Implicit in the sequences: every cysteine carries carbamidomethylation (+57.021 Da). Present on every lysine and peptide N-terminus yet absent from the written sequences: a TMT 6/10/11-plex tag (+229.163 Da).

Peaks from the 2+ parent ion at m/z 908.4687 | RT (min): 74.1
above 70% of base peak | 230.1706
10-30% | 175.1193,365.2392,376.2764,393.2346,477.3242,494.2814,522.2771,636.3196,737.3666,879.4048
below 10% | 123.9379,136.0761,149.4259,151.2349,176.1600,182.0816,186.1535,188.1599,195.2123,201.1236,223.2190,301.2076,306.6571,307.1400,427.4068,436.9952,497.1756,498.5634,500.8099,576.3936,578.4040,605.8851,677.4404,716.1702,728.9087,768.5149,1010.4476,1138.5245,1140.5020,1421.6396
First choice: YENENMETVTK [99%]
Modified residues: only the fixed ones
Elemental formula: C72[13C]8H128N16[15N]2O27S
Monoisotopic mass: 1814.9126 Da
Precursor mass error: +5.6 ppm
Cleavages seen: 9 of 10
Protein match: Keratin-like protein KRT222 (Krt222, Q8CCX5)
Position in protein: 190-200
Neutral mass: 1814.923 Da
Marked peaks: 376.2764 (y1), 477.3242 (y2), 576.3936 (y3), 677.4404 (y4), 393.2346 (b1), 522.2771 (b2), 636.3196 (b3), 879.4048 (b5), 1010.4476 (b6), 365.2392 (a1), 494.2814 (a2), 136.0761 (imm Y), 230.1706 (intact tag)

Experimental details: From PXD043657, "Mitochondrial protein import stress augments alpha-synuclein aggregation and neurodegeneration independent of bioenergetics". Organism(s): Mus musculus. The protease here was trypsin. Spectra were acquired on Orbitrap Fusion Lumos.